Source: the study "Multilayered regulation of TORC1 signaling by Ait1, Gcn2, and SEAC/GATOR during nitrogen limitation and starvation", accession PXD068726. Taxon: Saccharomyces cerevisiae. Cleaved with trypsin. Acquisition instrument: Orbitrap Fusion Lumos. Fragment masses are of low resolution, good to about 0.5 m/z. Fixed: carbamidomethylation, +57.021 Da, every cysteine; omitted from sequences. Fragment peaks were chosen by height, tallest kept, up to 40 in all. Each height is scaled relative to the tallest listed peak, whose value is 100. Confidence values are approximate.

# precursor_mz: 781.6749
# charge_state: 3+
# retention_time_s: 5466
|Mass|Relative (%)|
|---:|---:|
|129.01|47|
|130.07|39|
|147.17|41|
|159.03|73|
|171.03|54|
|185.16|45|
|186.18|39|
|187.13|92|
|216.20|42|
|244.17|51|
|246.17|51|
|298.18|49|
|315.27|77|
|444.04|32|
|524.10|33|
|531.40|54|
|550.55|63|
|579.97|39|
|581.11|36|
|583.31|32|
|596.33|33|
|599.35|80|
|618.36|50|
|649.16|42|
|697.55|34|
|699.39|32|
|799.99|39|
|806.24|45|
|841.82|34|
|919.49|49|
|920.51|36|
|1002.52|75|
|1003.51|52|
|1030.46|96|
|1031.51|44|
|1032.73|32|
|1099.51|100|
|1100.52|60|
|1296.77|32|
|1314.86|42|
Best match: DAQGEESTINTPT[Phospho]GDESGEVVK, 60%; alternatively DAQGEESTINT[Phospho]PTGDESGEVVK, 15%; alternatively DAQGEES[Phospho]TINTPTGDESGEVVK, 10%; alternatively another sequence or form, 15%
The doubt is over which residue is modified.
Neutral mass: 2342.003 Da
Fragment annotation, assuming the first:
mz,ion
187.13,b2
599.35,y11²⁺
315.27,b3
1002.52,y10-H3PO4
159.03,a2
1100.52,y10
531.40,y5
1003.51,y10-H3PO4 M+1
246.17,y2
618.36,y6
919.49,y9
298.18,b3-NH3
147.17,y1
920.51,y9 M+1